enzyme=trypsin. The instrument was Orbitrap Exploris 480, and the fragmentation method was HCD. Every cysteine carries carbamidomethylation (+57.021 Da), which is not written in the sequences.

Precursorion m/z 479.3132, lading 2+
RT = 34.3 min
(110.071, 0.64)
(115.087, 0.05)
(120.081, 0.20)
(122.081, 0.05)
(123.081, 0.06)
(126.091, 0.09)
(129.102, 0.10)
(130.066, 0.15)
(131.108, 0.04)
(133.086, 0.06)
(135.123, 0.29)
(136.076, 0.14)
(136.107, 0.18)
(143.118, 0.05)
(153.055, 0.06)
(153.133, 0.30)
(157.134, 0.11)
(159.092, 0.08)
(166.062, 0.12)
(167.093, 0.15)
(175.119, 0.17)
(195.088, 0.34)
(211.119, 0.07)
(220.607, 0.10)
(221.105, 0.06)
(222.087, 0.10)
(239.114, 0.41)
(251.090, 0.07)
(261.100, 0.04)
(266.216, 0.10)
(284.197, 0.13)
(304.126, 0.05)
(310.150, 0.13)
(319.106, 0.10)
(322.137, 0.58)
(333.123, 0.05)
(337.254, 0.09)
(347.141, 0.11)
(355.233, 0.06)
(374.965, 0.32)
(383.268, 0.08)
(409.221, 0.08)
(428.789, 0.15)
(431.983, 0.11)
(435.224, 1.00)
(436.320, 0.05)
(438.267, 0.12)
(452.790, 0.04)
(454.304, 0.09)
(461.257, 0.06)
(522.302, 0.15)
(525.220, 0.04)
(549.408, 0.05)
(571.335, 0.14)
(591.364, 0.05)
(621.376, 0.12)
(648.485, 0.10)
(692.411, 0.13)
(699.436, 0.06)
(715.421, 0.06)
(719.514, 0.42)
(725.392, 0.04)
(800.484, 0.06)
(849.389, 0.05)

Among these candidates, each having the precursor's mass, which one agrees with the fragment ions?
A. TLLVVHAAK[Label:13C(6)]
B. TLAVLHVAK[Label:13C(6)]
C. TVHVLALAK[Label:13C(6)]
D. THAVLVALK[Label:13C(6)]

(D)
b and y ion matches: 2 for A, 2 for B, 4 for C and 13 for D.

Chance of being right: 99%
Annotated peaks: imm. H at 110.07; y1-H2O at 135.12; y1-NH3 at 136.11; y1 at 153.13; a2 at 211.12; b2-H2O at 221.11; b2 at 239.11; y2 at 266.22; int. AVL at 284.20; b3 at 310.15; y3 at 337.25; int. AVLV at 383.27; b4 at 409.22; y8++ at 428.79; y4 at 436.32; b5 at 522.30; y5 at 549.41; b6 at 621.38; b7 at 692.41; y7 at 719.51